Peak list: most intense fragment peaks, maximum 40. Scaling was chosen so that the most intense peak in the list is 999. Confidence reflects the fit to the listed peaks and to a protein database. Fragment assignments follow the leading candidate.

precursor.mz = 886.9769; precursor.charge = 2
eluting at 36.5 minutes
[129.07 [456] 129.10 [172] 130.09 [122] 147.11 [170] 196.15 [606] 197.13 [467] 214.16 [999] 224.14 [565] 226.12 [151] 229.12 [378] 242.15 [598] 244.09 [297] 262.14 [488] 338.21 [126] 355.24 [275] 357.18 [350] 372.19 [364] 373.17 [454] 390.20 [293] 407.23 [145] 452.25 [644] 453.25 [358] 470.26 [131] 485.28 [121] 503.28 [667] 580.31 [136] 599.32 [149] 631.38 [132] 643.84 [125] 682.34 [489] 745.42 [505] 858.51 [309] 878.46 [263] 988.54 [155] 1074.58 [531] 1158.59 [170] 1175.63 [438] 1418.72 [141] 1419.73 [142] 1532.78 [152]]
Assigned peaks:
- y1 +K, 147.11
- y2 +D, 262.14
- y3 +Q, 390.20
- y4 +L, 503.28
- y5 +K, 631.38
- y6 +N, 745.42
- y7 +I, 858.51
- y9 +SE, 1074.58
- y10 +T, 1175.63
- y12 +DQ, 1418.72
- b2 +QI, 242.15
- b3 +L, 355.24
- b4 +D, 470.26
- y1-H2O, 129.10
- y1-NH3, 130.09
- y3-H2O, 372.19
- y3-NH3, 373.17
- y11-NH3^2, 643.84
- b2-H2O, 224.14
- b3-NH3, 338.21
- b4-H2O, 452.25
- b5-H2O, 580.31
- b6-NH3, 682.34
- a2, 214.16
- precursor-NH3^2, 878.46
- int(LD), 229.12
- int(DQ), 244.09
- int(LDQ), 357.18
- y12 M+1, 1419.73
Sequence: QILDQTSEINKLQDK
Confidence in the match: 99%
Formula: C75H129N21O28 | Monoisotopic mass: 1771.9316 Da | Cleavages seen: 12 of 14 | From protein: Angiopoietin-2 (ANGPT2, O15123) | Position in protein: 173-187 | Protein's organism: Homo sapiens | Precursor neutral mass: 1771.939 Da | Order not fixed by the main ion series: Q1-I2, S7-E8

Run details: The material is from Homo sapiens. Digested with trypsin. The method of fragmentation was HCD.